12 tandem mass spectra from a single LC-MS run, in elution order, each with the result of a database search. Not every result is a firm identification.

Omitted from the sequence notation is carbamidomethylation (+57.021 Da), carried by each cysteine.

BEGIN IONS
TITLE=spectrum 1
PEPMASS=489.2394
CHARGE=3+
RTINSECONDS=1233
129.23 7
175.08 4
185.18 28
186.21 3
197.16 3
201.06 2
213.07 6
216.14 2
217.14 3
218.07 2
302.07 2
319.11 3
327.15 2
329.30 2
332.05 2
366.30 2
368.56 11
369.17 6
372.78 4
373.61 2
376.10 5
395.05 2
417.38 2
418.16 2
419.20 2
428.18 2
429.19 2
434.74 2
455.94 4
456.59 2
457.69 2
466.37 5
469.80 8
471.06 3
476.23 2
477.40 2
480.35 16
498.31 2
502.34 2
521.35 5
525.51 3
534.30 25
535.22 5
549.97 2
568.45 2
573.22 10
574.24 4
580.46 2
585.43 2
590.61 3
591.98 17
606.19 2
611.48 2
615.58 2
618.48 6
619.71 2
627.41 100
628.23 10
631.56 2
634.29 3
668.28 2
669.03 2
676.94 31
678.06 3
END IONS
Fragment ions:
  175.08 y(1)
  368.56 y(6)^2
  534.30 y(9)^2
  591.98 y(10)^2
  627.41 y(11)^2
  676.94 y(12)^2
  213.07 b(2)
  185.18 a(2)
Best candidate: IVADESDRANYGR
Certainty: 0.99
Could also be: none close
Theoretical neutral mass: 1464.6957 Da
Bond coverage: 6 of 12
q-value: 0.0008
Observed mass: 1464.696 Da
Residues whose order the peaks leave open: E5-D7, R8-G12

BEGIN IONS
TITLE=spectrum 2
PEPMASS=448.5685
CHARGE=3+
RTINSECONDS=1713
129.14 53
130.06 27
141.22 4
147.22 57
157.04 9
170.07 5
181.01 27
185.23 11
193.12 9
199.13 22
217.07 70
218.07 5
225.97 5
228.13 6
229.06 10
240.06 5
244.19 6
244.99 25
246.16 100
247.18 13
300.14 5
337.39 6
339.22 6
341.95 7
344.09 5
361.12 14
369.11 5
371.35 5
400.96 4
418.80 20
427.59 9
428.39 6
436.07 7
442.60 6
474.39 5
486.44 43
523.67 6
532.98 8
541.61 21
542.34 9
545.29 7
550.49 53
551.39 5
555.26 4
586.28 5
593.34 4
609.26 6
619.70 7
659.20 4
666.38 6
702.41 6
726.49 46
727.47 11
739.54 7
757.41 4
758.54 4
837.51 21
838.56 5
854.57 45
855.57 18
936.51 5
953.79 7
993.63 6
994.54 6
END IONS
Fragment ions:
  147.22 y(1)
  246.16 y(2)
  361.12 y(3)
  181.01 y(3)^2
  474.39 y(4)
  545.29 y(5)
  659.20 y(6)
  758.54 y(7)
  486.44 y(9)^2
  550.49 y(10)^2
  244.99 b(2)
  586.28 b(5)
  129.14 y(1)-H2O
  229.06 y(2)-NH3
  344.09 y(3)-NH3
  217.07 a(2)
Best candidate: DEQGRVNALDVK
Certainty: 0.99
Could also be: none close
Theoretical neutral mass: 1342.6841 Da
Bond coverage: 9 of 11
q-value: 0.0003
Observed mass: 1342.684 Da
Residues whose order the peaks leave open: D1-E2, G4-R5

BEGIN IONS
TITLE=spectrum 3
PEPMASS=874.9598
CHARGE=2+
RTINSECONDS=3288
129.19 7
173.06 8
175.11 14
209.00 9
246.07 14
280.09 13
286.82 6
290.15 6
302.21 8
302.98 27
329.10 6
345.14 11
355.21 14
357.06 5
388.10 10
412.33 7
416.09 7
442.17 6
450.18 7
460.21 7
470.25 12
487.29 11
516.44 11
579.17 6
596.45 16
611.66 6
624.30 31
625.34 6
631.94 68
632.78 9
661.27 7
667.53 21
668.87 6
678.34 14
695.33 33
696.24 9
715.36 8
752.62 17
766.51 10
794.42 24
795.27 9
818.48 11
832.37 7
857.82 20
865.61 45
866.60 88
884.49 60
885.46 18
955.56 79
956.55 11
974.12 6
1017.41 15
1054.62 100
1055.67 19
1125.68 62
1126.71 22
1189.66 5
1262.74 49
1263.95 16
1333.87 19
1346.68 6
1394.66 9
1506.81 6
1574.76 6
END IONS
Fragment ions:
  175.11 y(1)
  516.44 y(4)
  884.49 y(8)
  955.56 y(9)
  1054.62 y(10)
  1125.68 y(11)
  1262.74 y(12)
  631.94 y(12)^2
  1333.87 y(13)
  667.53 y(13)^2
  752.62 y(15)^2
  246.07 b(2)
  416.09 b(4)
  487.29 b(5)
  624.30 b(6)
  695.33 b(7)
  794.42 b(8)
  1346.68 b(14)
  1574.76 b(16)
  470.25 b(5)-NH3
  678.34 b(7)-NH3
  596.45 a(6)
  625.34 b(6) 13C
  696.24 b(7) 13C
  795.27 b(8) 13C
  885.46 y(8) 13C
  956.55 y(9) 13C
  1055.67 y(10) 13C
  1126.71 y(11) 13C
Best candidate: NMGLAHAVAPAAEIVER
Certainty: 0.99
Could also be: none close
Theoretical neutral mass: 1747.9039 Da
Bond coverage: 10 of 16
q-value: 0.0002
Observed mass: 1747.905 Da
Residues whose order the peaks leave open: N1-M2, G3-L4, P10-E13, V15-E16

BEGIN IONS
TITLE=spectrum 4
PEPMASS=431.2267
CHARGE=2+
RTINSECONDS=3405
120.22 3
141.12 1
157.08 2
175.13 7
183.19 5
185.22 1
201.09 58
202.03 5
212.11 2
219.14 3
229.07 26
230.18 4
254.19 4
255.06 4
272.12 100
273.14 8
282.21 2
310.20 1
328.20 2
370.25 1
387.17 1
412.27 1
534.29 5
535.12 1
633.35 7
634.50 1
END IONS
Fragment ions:
  175.13 y(1)
  272.12 y(2)
  387.17 y(3)
  534.29 y(4)
  633.35 y(5)
  229.07 b(2)
  328.20 b(3)
  254.19 y(2)-H2O
  310.20 b(3)-H2O
  201.09 a(2)
  120.22 immonium F
  535.12 y(4) 13C
  634.50 y(5) 13C
Best candidate: DLVFDPR
Certainty: 0.99
Could also be: none close
Theoretical neutral mass: 860.4392 Da
Bond coverage: 5 of 6
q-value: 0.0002
Observed mass: 860.439 Da
Residues whose order the peaks leave open: D1-L2

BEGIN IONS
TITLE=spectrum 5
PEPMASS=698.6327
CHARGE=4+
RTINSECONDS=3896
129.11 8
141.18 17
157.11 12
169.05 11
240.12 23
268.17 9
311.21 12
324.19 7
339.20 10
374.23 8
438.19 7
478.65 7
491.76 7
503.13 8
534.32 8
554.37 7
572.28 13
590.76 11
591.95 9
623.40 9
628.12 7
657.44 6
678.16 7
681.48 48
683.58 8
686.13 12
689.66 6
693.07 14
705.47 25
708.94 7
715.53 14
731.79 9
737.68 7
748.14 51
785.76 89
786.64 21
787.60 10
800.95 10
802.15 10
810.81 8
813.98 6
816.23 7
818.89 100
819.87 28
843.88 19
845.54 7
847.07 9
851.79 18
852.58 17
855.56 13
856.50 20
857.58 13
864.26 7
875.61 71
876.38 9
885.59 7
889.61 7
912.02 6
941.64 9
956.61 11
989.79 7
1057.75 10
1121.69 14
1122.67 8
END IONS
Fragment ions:
  374.23 y(4)
  715.53 y(7)
  956.61 y(9)
  705.47 y(20)^3
  748.14 y(21)^3
  818.89 y(23)^3
  851.79 y(24)^3
  875.61 y(25)^3
  169.05 b(2)
  240.12 b(3)
  339.20 b(4)
  438.19 b(5)
  157.11 y(1)-H2O
  141.18 a(2)
  311.21 a(4)
  785.76 y(15)^2 or y(22)^3
Best candidate: APAVVIQGSNEREAGEVQIKDLIAGAR
Certainty: 0.99
Could also be: none close
Theoretical neutral mass: 2790.4988 Da
Bond coverage: 9 of 26
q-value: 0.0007
Observed mass: 2790.502 Da
Residues whose order the peaks leave open: A1-P2, G8-Q18, I19-K20, D21-I23, A24-R27

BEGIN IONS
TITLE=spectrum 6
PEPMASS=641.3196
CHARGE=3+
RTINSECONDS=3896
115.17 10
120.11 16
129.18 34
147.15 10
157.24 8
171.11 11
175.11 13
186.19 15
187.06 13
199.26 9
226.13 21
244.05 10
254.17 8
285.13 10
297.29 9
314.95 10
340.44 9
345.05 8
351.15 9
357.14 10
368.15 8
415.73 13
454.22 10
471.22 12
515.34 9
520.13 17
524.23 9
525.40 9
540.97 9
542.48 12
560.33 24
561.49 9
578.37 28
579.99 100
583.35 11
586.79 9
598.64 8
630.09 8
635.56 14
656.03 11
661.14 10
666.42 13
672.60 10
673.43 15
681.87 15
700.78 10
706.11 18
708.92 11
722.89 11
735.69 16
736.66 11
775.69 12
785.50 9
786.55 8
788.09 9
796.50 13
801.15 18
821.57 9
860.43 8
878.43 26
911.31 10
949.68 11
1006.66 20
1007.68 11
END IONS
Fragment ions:
  351.15 y(3)
  578.37 y(6)
  821.57 y(9)
  878.43 y(10)
  949.68 y(11)
  1006.66 y(12)
  681.87 y(15)^2
  175.11 b(2)
  785.50 b(9)
  579.99 b(14)^2
  244.05 b(3)-H2O
  471.22 b(6)-H2O
  147.15 a(2)
  635.56 prec-H2O^3
  120.11 immonium F
  1007.68 y(12) 13C
Best candidate: SSSGGLAPQMGAGGSVGLGGKF
Certainty: 0.90
Could also be: none close
Theoretical neutral mass: 1920.9364 Da
Bond coverage: 10 of 21
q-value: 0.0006
Observed mass: 1920.937 Da
Residues whose order the peaks leave open: S3-A7, P8-Q9, S15-V16, G17-G19, G20-F22

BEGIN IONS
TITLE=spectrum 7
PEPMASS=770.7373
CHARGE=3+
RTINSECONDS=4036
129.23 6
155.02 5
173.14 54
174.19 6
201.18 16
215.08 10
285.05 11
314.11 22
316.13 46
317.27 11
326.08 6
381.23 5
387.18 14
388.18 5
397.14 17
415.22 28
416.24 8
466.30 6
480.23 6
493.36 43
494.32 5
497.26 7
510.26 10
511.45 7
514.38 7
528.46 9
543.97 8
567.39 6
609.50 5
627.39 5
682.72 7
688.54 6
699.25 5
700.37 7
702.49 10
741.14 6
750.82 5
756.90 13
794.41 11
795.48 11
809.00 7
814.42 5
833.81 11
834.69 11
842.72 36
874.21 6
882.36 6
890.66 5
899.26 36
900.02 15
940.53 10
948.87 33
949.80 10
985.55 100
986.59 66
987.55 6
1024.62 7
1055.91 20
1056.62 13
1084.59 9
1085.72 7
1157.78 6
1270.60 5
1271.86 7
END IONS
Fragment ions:
  317.27 y(3)
  702.49 y(6)
  985.55 y(9)
  493.36 y(9)^2
  1084.59 y(10)
  1270.60 y(12)
  700.37 y(13)^2
  756.90 y(14)^2
  842.72 y(16)^2
  899.26 y(17)^2
  948.87 y(18)^2
  1055.91 y(20)^2
  201.18 b(2)
  316.13 b(3)
  415.22 b(4)
  514.38 b(5)
  627.39 b(6)
  609.50 b(6)-H2O
  173.14 a(2)
  387.18 a(4)
  416.24 b(4) 13C
  986.59 y(9) 13C
  1085.72 y(10) 13C
Best candidate: TVDVVLGNLEDAVPADQKEAAR
Certainty: 0.99
Could also be: none close
Theoretical neutral mass: 2309.1863 Da
Bond coverage: 12 of 21
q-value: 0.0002
Observed mass: 2309.190 Da
Residues whose order the peaks leave open: T1-V2, G7-N8, D11-A12, P14-D16, Q17-E19, A20-R22

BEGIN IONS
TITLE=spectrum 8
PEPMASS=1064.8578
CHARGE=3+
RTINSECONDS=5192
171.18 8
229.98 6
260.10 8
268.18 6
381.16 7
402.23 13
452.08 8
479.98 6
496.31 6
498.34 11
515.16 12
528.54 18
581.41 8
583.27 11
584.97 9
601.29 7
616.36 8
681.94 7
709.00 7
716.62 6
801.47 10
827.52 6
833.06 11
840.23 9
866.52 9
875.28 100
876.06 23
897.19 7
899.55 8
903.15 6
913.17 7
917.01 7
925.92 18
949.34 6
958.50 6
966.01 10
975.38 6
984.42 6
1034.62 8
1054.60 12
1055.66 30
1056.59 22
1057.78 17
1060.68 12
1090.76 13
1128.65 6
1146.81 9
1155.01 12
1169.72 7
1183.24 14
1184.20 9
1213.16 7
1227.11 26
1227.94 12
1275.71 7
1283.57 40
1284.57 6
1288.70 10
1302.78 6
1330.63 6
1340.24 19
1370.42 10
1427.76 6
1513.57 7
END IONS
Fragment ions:
  958.50 y(7)
  479.98 y(7)^2
  1055.66 y(8)
  528.54 y(8)^2
  584.97 y(9)^2
  875.28 y(15)^2
  1155.01 y(20)^2
  1183.24 y(21)^2
  1283.57 y(23)^2
  171.18 b(2)
  515.16 b(5)
  913.17 b(18)^2
  1330.63 y(24)-H2O^2
  268.18 b(3)-H2O
  1060.68 b(21)-H2O^2
  925.92 y(16)^2 or y(25)-H2O^3
  1056.59 y(8) 13C
Best candidate: LGDNDILSGEISETPPEGSLLPDTYKFER
Certainty: 0.90
Could also be: none close
Theoretical neutral mass: 3191.5510 Da
Bond coverage: 10 of 28
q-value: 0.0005
Observed mass: 3191.552 Da
Residues whose order the peaks leave open: L1-G2, D3-D5, L7-S8, E10-T14, P15-G18, S19-L20, D23-R29

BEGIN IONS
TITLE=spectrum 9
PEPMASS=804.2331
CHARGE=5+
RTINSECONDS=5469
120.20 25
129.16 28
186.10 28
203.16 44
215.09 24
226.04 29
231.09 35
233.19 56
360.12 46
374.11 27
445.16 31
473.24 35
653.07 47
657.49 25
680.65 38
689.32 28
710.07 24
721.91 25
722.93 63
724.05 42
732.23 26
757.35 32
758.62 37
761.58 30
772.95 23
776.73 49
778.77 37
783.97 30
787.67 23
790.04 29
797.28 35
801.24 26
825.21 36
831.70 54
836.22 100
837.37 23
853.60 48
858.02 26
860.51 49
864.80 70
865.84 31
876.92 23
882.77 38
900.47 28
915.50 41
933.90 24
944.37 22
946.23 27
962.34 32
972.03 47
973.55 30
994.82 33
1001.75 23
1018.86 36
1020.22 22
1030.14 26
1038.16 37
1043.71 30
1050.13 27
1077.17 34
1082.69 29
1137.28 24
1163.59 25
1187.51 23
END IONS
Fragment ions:
  233.19 y(2)
  972.03 y(18)^2
  1050.13 y(29)^3
  231.09 b(2)
  360.12 b(3)
  473.24 b(4)
  653.07 b(12)^2
  994.82 b(18)^2
  1038.16 b(19)^2
  215.09 y(2)-H2O
  203.16 a(2)
  120.20 immonium F
Best candidate: VMELAPTKPAEHLMVLNLSGRGDKDIPQVAQIFGQTL
Certainty: 0.90
Could also be: none close
Theoretical neutral mass: 4016.1227 Da
Bond coverage: 8 of 36
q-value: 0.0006
Observed mass: 4016.129 Da
Residues whose order the peaks leave open: V1-M2, A5-K8, P9-H12, L13-L18, G20-Q35, T36-L37

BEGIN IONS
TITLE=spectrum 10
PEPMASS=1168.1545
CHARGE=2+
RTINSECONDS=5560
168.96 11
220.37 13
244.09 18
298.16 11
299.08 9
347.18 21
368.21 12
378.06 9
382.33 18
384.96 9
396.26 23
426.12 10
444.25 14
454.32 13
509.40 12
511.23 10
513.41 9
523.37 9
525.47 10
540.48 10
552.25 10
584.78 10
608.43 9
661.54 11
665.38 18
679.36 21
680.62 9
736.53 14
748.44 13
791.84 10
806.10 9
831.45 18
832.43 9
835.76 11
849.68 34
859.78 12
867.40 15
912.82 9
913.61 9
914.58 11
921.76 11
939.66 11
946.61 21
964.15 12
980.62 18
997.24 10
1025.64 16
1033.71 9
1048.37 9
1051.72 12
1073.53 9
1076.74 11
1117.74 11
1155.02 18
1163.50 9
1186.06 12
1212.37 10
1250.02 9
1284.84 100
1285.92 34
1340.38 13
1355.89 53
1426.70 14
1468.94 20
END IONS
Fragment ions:
  347.18 y(3)
  946.61 y(9)
  1284.84 y(13)
  1355.89 y(14)
  1468.94 y(15)
  791.84 y(16)^2
  997.24 y(21)^2
  1025.64 y(22)^2
  867.40 b(10)
  980.62 b(11)
  1051.72 b(12)
  454.32 b(5)-H2O
  511.23 b(6)-H2O
  608.43 b(7)-H2O
  679.36 b(8)-H2O
  736.53 b(9)-H2O
  849.68 b(10)-H2O
  1033.71 b(12)-H2O
  444.25 a(5)
  1285.92 y(13) 13C
Best candidate: ALTGEGPAGIIAPAGINGPAFLVTK
Certainty: 0.90
Could also be: none close
Theoretical neutral mass: 2334.2947 Da
Bond coverage: 8 of 24
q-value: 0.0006
Observed mass: 2334.294 Da
Residues whose order the peaks leave open: A1-T3, E5-G9, P13-I16, N17-L22, V23-K25

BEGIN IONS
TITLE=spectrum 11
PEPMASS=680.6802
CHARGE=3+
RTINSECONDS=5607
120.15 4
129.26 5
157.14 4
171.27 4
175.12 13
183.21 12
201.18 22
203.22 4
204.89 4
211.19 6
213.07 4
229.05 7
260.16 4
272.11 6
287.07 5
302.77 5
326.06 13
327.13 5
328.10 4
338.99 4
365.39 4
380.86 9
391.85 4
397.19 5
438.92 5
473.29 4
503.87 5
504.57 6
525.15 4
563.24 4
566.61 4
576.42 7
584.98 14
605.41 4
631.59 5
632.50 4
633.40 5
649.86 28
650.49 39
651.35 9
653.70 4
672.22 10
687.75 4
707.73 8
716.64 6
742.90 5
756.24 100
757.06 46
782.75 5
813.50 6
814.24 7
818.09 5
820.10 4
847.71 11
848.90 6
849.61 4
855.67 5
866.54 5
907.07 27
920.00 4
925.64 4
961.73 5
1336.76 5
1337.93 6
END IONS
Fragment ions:
  175.12 y(1)
  672.22 y(6)
  365.39 y(7)^2
  171.27 b(2)
  925.64 b(8)
  584.98 b(10)^2
  820.10 b(16)^2
  157.14 y(1)-H2O
  397.19 b(4)-NH3
  756.24 y(14)^2 or b(15)^2
Best candidate: LGRSDWLPEDAAGAAQVQR
Certainty: 0.55
Could also be: none close
Observed mass: 2039.019 Da

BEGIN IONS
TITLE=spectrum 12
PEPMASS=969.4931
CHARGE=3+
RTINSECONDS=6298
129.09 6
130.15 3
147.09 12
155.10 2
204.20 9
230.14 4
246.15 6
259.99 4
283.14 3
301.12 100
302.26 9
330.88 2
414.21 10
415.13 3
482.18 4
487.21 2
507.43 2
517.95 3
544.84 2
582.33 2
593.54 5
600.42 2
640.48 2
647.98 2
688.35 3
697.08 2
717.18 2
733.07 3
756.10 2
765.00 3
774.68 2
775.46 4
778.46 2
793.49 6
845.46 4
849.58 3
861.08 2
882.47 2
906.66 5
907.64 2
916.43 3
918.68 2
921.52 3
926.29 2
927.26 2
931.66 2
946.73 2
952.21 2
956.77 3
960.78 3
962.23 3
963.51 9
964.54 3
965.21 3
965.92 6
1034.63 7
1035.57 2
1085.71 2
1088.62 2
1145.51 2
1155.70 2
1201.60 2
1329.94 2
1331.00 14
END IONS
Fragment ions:
  147.09 y(1)
  204.20 y(2)
  301.12 y(3)
  414.21 y(4)
  845.46 y(7)
  916.43 y(8)
  1201.60 y(11)
  793.49 b(8)
  906.66 b(9)
  963.51 b(10)
  1034.63 b(11)
  517.95 b(11)^2
  1088.62 b(22)^2
  129.09 y(1)-H2O
  775.46 b(8)-H2O
  415.13 y(4) 13C
  907.64 b(9) 13C
  964.54 b(10) 13C
  1035.57 b(11) 13C
Best candidate: GGHIDLSILGAMQVAQNGDLANWMIPGK
Certainty: 0.99
Could also be: none close
Theoretical neutral mass: 2905.4579 Da
Bond coverage: 12 of 27
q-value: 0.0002
Observed mass: 2905.457 Da
Residues whose order the peaks leave open: G1-I8, M12-N17, G18-L20, W23-M24

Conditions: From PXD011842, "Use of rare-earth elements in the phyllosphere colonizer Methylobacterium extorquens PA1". Sample: Methylorubrum extorquens PA1. Conditions of this sample: strain: PA1; material: bacterial cells. Proteolysis was carried out with trypsin. The measurements used Orbitrap Fusion as the mass spectrometer and HCD for fragmentation. Expect fragment mass errors of up to 0.5 m/z.